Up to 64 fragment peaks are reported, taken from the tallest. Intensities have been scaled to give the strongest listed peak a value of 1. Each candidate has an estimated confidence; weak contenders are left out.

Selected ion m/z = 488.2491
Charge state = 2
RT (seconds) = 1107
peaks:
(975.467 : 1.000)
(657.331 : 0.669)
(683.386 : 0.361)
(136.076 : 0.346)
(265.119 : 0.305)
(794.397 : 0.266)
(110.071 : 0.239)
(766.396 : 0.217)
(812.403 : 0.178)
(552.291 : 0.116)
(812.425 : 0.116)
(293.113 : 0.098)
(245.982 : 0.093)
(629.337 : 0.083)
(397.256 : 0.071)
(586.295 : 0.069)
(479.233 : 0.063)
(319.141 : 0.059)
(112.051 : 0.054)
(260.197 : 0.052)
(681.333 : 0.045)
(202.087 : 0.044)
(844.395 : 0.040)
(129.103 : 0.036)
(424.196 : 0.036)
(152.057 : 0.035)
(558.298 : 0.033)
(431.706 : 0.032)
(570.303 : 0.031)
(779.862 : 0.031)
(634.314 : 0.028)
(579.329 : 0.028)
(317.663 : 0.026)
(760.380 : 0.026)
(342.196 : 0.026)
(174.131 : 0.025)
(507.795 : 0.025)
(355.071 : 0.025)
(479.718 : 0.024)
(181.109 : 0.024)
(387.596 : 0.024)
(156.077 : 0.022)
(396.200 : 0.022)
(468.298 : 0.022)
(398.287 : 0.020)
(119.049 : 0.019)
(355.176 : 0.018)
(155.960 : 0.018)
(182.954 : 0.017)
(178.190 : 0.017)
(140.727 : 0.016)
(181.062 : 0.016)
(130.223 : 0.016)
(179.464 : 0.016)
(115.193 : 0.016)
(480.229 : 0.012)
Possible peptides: {"YESQAHKL": 0.99}
Modified residues: none
Molecular formula: C43H66N12O14
Precursor error: +1.5 ppm
Matched intensity: 32%
Cleavages seen: 6 of 7
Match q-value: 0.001
Source protein: Dolichyl pyrophosphate Man9GlcNAc2 alpha-1,3-glucosyltransferase (ALG6, Q9Y672)
Position in protein: 103-110
Taxon: Homo sapiens
Neutral mass: 974.484 Da
Residues whose order the peaks leave open: S3-Q4
Annotated peaks:
* 260.197 = y2+
* 397.256 = y3+
* 468.298 = y4+
* 683.386 = y6+
* 342.196 = y6++
* 812.425 = y7+
* 293.113 = b2+
* 844.395 = b7+
* 579.329 = y5-NH3+
* 265.119 = a2+
* 424.196 = SQAH internal
* 110.071 = immonium H
* 136.076 = immonium Y

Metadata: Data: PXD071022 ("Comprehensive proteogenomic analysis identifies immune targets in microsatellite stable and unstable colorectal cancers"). The sample comes from Homo sapiens. Frozen tumour tissue was homogenised and lysed in CHAPS. MHC I complexes were immunoprecipitated with W6/32, eluted with acid and peptides desalted on C18 stage tips. Runs used a nanoLC Aurora 25 cm C18 column with a 106 min gradient on an Orbitrap Ascend in DDA mode. Recorded for this sample: material: primary tumor tissue (large intestine); clinical group: colorectal adenocarcinoma; extract: HLA class I peptides (W6/32 immunoprecipitation). Keep in mind that nobody digested this sample with a protease before measuring it. Source instrument: Orbitrap Ascend.